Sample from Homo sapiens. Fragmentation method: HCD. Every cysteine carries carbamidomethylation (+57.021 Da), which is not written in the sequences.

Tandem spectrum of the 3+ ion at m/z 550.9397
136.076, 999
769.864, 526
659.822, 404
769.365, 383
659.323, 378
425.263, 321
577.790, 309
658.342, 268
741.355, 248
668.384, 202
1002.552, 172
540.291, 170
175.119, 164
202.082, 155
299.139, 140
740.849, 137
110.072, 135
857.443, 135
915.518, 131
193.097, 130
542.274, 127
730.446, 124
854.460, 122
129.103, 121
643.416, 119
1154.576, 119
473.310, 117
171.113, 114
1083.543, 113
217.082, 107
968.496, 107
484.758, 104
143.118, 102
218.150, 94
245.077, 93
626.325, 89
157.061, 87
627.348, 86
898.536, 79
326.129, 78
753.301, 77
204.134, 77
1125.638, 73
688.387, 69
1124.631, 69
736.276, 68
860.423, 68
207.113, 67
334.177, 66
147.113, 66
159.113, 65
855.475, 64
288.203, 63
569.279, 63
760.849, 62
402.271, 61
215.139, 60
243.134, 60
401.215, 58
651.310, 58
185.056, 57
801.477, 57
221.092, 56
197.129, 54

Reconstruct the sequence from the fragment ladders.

Precursor m/z 550.9397 at 3+ works out to 1649.797 Da neutral mass.

From a start of water plus a proton (19.018), the y ions read from the C-terminal end:
y1 175.119: +156.101 = R
y2 288.203: +113.084 = L/I
y3 425.263: +137.060 = H
y4 540.291: +115.028 = D
y5 668.384: +128.093 = K
y6 854.460: +186.076 = W
y8 1083.543: +229.083 = a gap (could be D + N, in either order)
y9 1154.576: +71.033 = A
From the last y ion to the intact peptide (MH+): 496.23 = an unread stretch

b ladder, read from the N-terminal end, beginning with a proton (1.007):
b2 171.113: +170.106 = a gap (could be A + V, or G + L/I, in either order)
b3 334.177: +163.064 = Y

b 334.177 plus y 1154.576 differs from the neutral mass plus two protons by 163.06 = Y

What the steps support is [gap 170.106]YYA[gap 229.083]WKDHLR; they leave the rest open. L stands for leucine or isoleucine, which have the same mass.

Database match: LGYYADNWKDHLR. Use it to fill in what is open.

The gap of 170.106 is LG, calculated 170.106.
The gap of 229.083 is DN, calculated 229.070.
The peptide's calculated mass is 1649.795 Da.

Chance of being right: 99%
Assigned peaks:
ion	m/z
y1	175.119
y2	288.203
y3	425.263
y4	540.291
y5	668.384
y6	854.460
y7++	484.758
y8	1083.543
y8++	542.274
y9	1154.576
y9++	577.790
y10++	659.323
y11++	740.849
y12++	769.365
b2	171.113
b3	334.177
y9-NH3++	569.279
y12-NH3++	760.849
a2	143.118
GY-CO internal	193.097
GY internal	221.092
imm H	110.072
imm Y	136.076
y10++ isotope	659.822
y12++ isotope	769.864